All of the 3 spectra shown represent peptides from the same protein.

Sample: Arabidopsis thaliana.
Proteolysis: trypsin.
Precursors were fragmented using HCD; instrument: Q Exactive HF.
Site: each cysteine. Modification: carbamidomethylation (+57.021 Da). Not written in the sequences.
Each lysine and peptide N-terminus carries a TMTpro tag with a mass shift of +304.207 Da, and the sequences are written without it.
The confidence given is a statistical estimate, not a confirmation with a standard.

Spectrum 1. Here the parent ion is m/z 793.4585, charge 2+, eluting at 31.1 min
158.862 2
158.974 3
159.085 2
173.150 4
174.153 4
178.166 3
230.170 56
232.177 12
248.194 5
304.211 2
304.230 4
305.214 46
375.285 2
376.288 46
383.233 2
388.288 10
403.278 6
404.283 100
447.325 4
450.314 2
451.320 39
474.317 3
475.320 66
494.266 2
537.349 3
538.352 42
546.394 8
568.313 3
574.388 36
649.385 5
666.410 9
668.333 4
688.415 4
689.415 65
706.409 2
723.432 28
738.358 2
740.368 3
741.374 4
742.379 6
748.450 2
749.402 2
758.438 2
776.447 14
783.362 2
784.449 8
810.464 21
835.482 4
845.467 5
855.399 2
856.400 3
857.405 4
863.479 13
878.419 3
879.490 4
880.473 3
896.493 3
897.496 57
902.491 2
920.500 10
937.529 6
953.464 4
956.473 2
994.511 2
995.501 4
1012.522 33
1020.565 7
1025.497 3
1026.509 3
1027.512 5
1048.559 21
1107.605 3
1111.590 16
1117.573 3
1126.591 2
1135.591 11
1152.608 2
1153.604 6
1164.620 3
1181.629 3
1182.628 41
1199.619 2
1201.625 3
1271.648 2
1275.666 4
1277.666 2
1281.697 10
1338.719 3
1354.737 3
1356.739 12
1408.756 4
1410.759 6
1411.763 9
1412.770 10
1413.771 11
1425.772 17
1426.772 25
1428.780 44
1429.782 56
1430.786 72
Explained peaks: b1 (404.283) | b2 (475.320) | b4 (689.415) | y6 (897.496) | a1 (376.288) | cleaved tag (305.214) | y2 (538.352) | y9 (1182.628) | y1 (451.320) | b3 (574.388) | y7 (1012.522) | y4 (723.432) | b8 (1048.559) | y5 (810.464) | y8 (1111.590) | b5 (776.447) | b6 (863.479) | b9 (1135.591) | b7 (920.500) | y3 (666.410) | a3 (546.394) | precursor-H2O++ (784.449) | a8 (1020.565) | b6-H2O (845.467) | y3-NH3 (649.385) | a6 (835.482) | y7-NH3 (995.501) | y6-H2O (879.490) | a2 (447.325) | b9-H2O (1117.573) | y9-H2O (1164.620) | y6-NH3 (880.473) | y4-NH3 (706.409) | a5 (748.450) | y7-H2O (994.511) | b7-H2O (902.491) | b5-H2O (758.438)
Top candidate: VAVDSSGQSK
Reliability: secure, 99%
Other contenders: nothing close

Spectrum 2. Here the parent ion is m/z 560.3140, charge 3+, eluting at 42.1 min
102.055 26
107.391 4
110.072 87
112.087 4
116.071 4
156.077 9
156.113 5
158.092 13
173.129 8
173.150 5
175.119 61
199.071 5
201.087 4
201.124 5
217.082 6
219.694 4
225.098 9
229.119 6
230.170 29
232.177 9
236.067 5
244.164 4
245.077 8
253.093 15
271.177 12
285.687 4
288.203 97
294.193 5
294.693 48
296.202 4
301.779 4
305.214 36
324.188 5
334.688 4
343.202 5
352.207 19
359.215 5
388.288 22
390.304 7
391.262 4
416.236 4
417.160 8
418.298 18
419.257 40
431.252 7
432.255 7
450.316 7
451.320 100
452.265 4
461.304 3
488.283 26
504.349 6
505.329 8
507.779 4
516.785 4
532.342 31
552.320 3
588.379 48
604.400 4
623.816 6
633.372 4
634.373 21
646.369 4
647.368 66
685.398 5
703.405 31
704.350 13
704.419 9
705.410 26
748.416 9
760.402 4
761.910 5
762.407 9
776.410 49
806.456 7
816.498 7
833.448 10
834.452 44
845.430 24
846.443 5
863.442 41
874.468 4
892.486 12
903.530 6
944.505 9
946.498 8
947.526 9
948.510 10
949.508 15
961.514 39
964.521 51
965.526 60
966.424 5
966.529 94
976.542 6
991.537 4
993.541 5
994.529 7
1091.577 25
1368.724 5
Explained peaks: y1 (451.320) | H immonium (110.072) | b3 (647.368) | b4 (776.410) | y2++ (294.693) | y2 (588.379) | b5 (863.442) | b1 (419.257) | cleaved tag (305.214) | b2 (532.342) | y3 (703.405) | E immonium (102.055) | b5-H2O (845.430) | y3++ (352.207) | a4 (748.416) | a2 (504.349) | y5 (903.530) | y3-H2O++ (343.202) | y3-H2O (685.398) | y5++ (452.265) | a1 (391.262) | y6++ (516.785) | y6-H2O++ (507.779)
Top candidate: NLDESIDHK
Reliability: secure, 99%
Other contenders: nothing close

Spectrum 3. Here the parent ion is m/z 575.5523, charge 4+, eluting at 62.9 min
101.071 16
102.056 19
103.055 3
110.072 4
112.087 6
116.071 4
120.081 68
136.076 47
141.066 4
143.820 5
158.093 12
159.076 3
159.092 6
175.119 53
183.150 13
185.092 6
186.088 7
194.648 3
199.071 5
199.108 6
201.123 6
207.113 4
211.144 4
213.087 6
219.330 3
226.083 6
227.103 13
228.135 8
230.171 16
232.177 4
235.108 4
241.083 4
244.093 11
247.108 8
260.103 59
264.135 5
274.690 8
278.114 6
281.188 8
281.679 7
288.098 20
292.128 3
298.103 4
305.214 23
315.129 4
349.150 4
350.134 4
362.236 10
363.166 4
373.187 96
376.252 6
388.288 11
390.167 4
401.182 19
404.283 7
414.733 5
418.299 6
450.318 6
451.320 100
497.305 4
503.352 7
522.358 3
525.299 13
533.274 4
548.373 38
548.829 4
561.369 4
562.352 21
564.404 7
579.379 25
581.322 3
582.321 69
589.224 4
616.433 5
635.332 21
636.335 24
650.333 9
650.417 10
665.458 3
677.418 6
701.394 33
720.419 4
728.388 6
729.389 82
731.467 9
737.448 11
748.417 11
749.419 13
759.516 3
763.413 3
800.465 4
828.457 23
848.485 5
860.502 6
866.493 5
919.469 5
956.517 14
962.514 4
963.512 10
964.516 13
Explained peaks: y1 (451.320) | b4 (729.389) | b3 (582.321) | F immonium (120.081) | Y immonium (136.076) | a4 (701.394) | y2 (579.379) | cleaved tag (305.214) | b5 (828.457) | y2-NH3 (562.352) | E immonium (102.056) | Q immonium (101.071) | b6 (956.517) | b2 (525.299) | y4 (737.448) | y3 (650.417) | b1 (362.236) | y2-NH3++ (281.679) | y5 (866.493) | y5-H2O (848.485) | y4-NH3 (720.419) | a5 (800.465) | ANE internal (315.129) | QYA internal (363.166) | YAN internal (349.150) | a2 (497.305) | y2-H2O (561.369)
Top candidate: GYGFVQYANEESAQK
Reliability: secure, 99%
Other contenders: nothing close

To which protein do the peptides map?
Polyadenylate-binding protein 2 (PAB2, P42731).

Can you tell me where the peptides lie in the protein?
NLDESIDHK (130-138), VAVDSSGQSK (155-164), GYGFVQYANEESAQK (165-179).

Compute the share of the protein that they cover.
Coverage = 34/629 residues = 5%.